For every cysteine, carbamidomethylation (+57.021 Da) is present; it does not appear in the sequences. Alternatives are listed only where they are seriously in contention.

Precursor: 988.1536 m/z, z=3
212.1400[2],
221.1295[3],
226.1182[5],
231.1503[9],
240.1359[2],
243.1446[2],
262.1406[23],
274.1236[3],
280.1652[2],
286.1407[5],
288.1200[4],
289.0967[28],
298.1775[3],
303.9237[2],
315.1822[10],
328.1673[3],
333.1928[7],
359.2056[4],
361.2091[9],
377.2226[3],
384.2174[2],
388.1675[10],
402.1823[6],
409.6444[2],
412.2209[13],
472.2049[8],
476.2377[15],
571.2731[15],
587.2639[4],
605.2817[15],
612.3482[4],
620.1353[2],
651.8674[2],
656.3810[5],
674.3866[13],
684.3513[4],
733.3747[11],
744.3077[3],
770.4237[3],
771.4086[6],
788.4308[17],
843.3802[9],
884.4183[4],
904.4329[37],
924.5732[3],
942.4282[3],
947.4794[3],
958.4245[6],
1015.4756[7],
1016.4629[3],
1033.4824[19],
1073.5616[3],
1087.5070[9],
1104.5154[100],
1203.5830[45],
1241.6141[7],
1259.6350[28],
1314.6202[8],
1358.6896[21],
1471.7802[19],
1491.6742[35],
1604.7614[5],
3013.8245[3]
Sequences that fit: {"KTFPTVNPSTGEVICQVAEGNKEDVDK": "99%"}
Elemental formula: C126H204N34O46S; Theoretical neutral mass: 2961.4390 Da; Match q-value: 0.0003; Protein's organism: Mus musculus; Residues the ladder does not order: K1-F3, P4-V6, P8-T10, G11-E12, C15-Q16, G20-N21, D26-K27
Fragment assignments: 212.1400 [b2-H2O], 243.1446 [int NK], 262.1406 [y2], 274.1236 [int IC], 280.1652 [int PTV-H2O], 286.1407 [int PST], 288.1200 [int TGE], 289.0967 [int CQ], 298.1775 [int PTV], 359.2056 [b3-H2O], 361.2091 [y3], 377.2226 [b3], 388.1675 [int CQV], 402.1823 [int ICQ], 412.2209 [int PTVN], 472.2049 [int PSTGE], 476.2377 [y4], 571.2731 [int PSTGEV], 587.2639 [y5-H2O], 605.2817 [y5], 656.3810 [b6-H2O], 674.3866 [b6], 733.3747 [y6], 770.4237 [b7-H2O], 771.4086 [b7-NH3], 788.4308 [b7], 904.4329 [y8], 1015.4756 [y9-H2O], 1016.4629 [y9-NH3], 1033.4824 [y9], 1073.5616 [b10], 1087.5070 [y10-NH3], 1104.5154 [y10], 1203.5830 [y11], 1241.6141 [b12-H2O], 1259.6350 [b12], 1314.6202 [y12-NH3], 1358.6896 [b13], 1471.7802 [b14], 1491.6742 [y13], 1604.7614 [y14]

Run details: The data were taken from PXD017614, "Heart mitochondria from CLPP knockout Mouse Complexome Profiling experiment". Material from Mus musculus was analysed. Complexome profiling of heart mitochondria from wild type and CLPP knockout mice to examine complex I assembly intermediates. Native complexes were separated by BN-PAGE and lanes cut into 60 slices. Experimental condition: material: heart mitochondria; extract: digitonin, BN-PAGE gel slices. Cleavage enzyme: trypsin. MS used: Q Exactive. The software merged each recognised isotope cluster into one peak at charge 1.